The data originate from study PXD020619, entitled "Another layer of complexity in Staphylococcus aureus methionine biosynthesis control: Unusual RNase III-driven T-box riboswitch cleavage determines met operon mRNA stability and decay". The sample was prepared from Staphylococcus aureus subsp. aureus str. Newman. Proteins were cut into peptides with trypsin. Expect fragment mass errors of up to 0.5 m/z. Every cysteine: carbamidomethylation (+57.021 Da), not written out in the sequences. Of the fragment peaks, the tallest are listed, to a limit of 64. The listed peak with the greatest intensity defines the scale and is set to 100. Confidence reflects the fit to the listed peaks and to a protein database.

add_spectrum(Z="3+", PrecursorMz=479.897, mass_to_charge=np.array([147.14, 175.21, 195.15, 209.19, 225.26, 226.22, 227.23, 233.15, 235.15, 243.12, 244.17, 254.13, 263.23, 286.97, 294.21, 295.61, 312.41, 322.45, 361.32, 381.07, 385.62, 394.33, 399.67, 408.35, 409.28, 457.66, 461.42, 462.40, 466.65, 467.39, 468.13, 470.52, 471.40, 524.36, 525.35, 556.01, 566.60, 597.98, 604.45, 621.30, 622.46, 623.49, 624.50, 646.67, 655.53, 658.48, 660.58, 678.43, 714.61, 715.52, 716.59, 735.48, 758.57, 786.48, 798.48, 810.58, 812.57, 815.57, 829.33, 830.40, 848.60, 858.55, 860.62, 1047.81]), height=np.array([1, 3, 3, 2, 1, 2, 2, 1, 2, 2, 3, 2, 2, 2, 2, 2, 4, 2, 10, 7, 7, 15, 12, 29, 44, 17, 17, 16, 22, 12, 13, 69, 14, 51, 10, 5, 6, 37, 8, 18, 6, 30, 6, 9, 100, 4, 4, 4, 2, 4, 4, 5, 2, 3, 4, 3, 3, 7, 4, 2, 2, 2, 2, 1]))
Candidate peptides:
- KDFDDGHVYVSR	confident, 99%
PTMs: none | Formula: C63H92N18O21 | Monoisotopic mass: 1436.6684 Da | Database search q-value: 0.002 | Source protein: Alkaline shock response membrane anchor protein AmaP (NWMN_2088, A0A0H3K9V4) | Taxon: Staphylococcus aureus | Peptide ends: one end was not made by the enzyme
Labelled peaks:
y1: 175.21
y3: 361.32
y4: 524.36
y5: 623.49
y5++: 312.41
y7++: 409.28
y8++: 466.65
y10++: 597.98
y11++: 655.53
b5: 621.30
b6: 678.43
b7: 815.57
b7++: 408.35
b2-NH3: 227.23
y4 iso1: 525.35
b5 iso1: 622.46
y5 iso1: 624.50